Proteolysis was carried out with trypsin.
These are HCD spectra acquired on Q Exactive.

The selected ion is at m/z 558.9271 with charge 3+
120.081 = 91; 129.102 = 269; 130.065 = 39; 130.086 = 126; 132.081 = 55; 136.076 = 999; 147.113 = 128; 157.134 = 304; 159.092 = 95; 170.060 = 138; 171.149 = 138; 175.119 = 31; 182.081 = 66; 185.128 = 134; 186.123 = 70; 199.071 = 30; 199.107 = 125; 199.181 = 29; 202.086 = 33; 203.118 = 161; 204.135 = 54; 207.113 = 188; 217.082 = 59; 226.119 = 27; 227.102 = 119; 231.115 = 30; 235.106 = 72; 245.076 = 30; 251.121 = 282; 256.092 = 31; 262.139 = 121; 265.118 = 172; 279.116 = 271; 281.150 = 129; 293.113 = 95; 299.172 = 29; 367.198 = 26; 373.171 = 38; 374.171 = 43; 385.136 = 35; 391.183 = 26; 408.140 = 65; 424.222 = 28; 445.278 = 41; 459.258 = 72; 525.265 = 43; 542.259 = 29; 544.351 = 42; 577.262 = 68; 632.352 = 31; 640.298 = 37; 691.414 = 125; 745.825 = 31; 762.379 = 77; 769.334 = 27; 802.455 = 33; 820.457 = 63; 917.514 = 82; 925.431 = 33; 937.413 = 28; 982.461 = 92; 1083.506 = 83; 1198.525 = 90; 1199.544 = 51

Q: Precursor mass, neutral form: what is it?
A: (m/z − 1.00728) × 3 = 1673.759 Da.

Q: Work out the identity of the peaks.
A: 147.113 y1, 262.139 y2, 391.183 y3, 577.262 y4, 762.379 y6, 982.461 y8, 1083.506 y9, 542.259 y9^2, 745.825 y12^2, 185.128 b2, 129.102 y1-18, 130.086 y1-17, 373.171 y3-18, 157.134 a2, 408.140 YED internal, 136.076 immonium Y, 159.092 immonium W

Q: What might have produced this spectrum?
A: LAYEDTGYGKWEDK 0.99

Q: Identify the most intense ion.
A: Assignment for m/z 136.076: immonium Y, i.e. the immonium ion of tyrosine.

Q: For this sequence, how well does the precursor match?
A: Theoretical m/z = 558.9264, thus error = +1.3 ppm.